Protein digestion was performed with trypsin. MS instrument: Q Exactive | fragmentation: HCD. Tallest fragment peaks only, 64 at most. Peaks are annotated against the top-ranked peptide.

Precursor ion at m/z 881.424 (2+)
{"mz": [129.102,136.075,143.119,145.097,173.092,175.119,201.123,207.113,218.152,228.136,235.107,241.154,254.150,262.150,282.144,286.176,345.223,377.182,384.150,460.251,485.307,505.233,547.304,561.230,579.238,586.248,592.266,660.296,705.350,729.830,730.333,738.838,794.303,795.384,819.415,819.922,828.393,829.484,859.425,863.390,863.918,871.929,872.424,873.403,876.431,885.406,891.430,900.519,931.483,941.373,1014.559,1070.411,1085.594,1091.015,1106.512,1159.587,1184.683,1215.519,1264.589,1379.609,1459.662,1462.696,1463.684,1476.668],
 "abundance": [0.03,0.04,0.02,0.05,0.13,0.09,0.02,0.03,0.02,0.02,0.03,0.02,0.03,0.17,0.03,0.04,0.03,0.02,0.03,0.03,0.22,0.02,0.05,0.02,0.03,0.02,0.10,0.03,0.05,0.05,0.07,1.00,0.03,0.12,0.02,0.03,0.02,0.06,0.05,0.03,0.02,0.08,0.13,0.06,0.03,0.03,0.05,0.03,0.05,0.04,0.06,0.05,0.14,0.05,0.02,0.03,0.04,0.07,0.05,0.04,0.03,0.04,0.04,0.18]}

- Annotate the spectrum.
  y1 +R	175.119
y2 +S	262.150
y3 +D	377.182
y5 +GA	505.233
y6 +S	592.266
y7 +I	705.350
y8 +W	891.430
y10 +SQ	1106.512
y12 +GT	1264.589
y13 +N[Deamidated]	1379.609
y14 +P	1476.668
y14 2+	738.838
y15 2+ +L	795.384
b2 +TA	173.092
b3 +L	286.176
y14-H2O 2+	729.830
a2	145.097
prec-H2O 2+	872.424
IS internal	201.123
PN[Deamidated]GTSQ internal	586.248
y14-H2O 2+ isotope	730.333

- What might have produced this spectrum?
  TALPN[Deamidated]GTSQWISGADSR (firm)

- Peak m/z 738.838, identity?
  The peak at m/z 738.838 belongs to y14 2+, i.e. the last 14 residues (PNGTSQWISGADSR), charge 2+.

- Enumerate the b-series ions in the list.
  b2 and b3.